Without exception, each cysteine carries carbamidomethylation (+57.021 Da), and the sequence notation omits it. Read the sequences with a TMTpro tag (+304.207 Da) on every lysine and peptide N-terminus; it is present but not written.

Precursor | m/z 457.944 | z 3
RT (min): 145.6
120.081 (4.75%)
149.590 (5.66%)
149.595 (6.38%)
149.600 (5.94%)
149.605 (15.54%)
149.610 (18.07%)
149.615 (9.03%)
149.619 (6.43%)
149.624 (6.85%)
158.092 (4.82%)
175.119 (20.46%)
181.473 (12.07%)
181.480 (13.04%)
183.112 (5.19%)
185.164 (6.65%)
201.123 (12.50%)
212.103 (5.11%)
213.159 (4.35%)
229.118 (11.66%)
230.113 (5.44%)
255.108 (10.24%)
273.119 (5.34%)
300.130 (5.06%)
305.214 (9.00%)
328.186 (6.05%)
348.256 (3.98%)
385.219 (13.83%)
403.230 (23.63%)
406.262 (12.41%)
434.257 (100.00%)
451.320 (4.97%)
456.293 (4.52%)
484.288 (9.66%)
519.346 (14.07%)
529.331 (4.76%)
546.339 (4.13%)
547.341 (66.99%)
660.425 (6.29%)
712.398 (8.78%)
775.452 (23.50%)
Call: EIIDLVLD(-18.01)R - 85%
Monoisotopic mass: 1370.8094 Da; Share of listed intensity explained: 67%; Bonds covered: 7 of 8; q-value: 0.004
Fragment matches: 158.092 [y1-NH3], 175.119 [y1], 185.164 [internal LV-CO], 201.123 [internal ID-CO], 213.159 [internal LV], 229.118 [internal ID], 255.108 [y2-NH3], 305.214 [tag ion], 328.186 [internal DLV], 385.219 [y3], 406.262 [a1], 434.257 [b1], 484.288 [y4], 519.346 [a2], 529.331 [b2-H2O], 547.341 [b2], 660.425 [b3], 712.398 [y6], 775.452 [b4]

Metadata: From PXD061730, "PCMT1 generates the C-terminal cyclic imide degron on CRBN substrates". Species in the dataset: Homo sapiens and Mus musculus. Recorded for this sample: run type: fraction series; material: hippocampus; tmt channels: wild type and Crbn knockout mice (4 each); fraction: 7. Protease: trypsin. Measured on Orbitrap Eclipse (HCD).